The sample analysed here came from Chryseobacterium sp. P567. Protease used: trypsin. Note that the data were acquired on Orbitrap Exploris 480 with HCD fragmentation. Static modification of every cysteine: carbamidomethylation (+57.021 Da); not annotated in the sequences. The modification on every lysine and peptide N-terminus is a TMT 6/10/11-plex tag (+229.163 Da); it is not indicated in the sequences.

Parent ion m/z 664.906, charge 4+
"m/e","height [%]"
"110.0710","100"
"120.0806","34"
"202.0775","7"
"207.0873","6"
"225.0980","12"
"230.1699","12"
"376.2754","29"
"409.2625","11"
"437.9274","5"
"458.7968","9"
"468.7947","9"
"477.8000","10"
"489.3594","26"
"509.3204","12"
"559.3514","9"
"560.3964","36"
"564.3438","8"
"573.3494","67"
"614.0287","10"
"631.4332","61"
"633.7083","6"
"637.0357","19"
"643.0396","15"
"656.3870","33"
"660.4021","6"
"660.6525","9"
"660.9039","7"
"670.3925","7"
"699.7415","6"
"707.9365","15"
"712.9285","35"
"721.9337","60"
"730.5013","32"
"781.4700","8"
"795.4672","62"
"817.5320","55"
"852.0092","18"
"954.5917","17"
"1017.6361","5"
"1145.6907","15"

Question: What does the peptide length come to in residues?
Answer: It has 18 residues.

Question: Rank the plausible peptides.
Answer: {"KTEVTQPSIFIHSVAALK": "99%"}

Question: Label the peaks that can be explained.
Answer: 376.2754 -> y1; 489.3594 -> y2; 560.3964 -> y3; 631.4332 -> y4; 730.5013 -> y5; 954.5917 -> y7; 477.8000 -> y7++; 707.9365 -> y11++; 409.2625 -> b3++; 458.7968 -> b4++; 1017.6361 -> b5; 509.3204 -> b5++; 1145.6907 -> b6; 573.3494 -> b6++; 721.9337 -> b9++; 795.4672 -> b10++; 852.0092 -> b11++; 614.0287 -> b12+++; 643.0396 -> b13+++; 699.7415 -> b15+++; 468.7947 -> y7-H2O++; 564.3438 -> b6-H2O++; 656.3870 -> b8-H2O++; 712.9285 -> b9-H2O++; 660.4021 -> precursor-H2O++++; 660.6525 -> precursor-NH3++++; 207.0873 -> internal HS-H2O; 225.0980 -> internal HS; 110.0710 -> H immonium; 120.0806 -> F immonium; 230.1699 -> whole tag; 660.9039 -> precursor-NH3++++ iso1

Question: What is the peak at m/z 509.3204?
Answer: The ion at m/z 509.3204 is b5++, corresponding to the first 5 residues (KTEVT), charge 2+.

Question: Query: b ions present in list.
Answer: b3, b4, b5, b6, b9, b10, b11, b12, b13 and b15.